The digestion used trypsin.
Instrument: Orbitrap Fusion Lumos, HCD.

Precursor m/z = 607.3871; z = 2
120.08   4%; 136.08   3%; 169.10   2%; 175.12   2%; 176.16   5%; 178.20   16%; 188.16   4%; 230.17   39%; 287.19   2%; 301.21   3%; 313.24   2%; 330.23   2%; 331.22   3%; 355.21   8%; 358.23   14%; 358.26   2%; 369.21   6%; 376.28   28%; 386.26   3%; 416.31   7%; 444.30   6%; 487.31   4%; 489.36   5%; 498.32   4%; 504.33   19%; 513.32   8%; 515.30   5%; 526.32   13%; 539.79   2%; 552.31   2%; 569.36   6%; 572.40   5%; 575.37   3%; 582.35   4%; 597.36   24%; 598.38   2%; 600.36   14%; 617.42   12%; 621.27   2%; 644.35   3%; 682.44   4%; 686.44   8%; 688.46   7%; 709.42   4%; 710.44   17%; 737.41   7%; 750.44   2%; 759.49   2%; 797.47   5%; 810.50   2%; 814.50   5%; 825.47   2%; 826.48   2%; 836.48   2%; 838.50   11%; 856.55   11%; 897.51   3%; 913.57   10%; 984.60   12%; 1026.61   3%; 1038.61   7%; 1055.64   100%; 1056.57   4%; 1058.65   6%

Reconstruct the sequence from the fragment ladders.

Converting the precursor at m/z 607.3871 (2+) to neutral mass gives 1212.760 Da.

y series, read from the C-terminus, starting from water plus a proton (19.018):
y1 376.28: +357.26 = K(+229.16)
y2 489.36: +113.08 = L/I
y3 617.42: +128.06 = Q
y4 688.46: +71.04 = A
y6 913.57: +225.11 = possibly P + Q
Delta mass, final y ion to intact peptide (MH+): 300.20 = A with the terminal +229.16

The b series goes from the N-terminus, and its starting value is a proton (1.007):
b1 301.21: +300.20 = A with the terminal +229.16
b3 526.32: +225.11 = possibly P + Q
b4 597.36: +71.04 = A
b6 838.50: +241.14 = possibly L/I + Q
Spacing between the final b ion and MH+ minus water: 357.26 = K(+229.16)

Combined: [TMT6plex]-A[225.11 Da]AQLK[TMT6plex]. These steps give only the mass of each gap. Each L may be isoleucine.

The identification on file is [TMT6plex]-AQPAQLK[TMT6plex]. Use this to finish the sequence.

225.11 Da is QP, whose residues add up to 225.111.
The whole peptide comes to 1212.760 Da, against 1212.760 measured.

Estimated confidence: strong
Peak annotations:
* 230.17 = intact tag
* 301.21 = b1
* 358.26 = y1-H2O
* 376.28 = y1
* 489.36 = y2
* 498.32 = a3
* 526.32 = b3
* 569.36 = a4
* 597.36 = b4
* 598.38 = prec-H2O++
* 617.42 = y3
* 688.46 = y4
* 810.50 = a6
* 838.50 = b6
* 913.57 = y6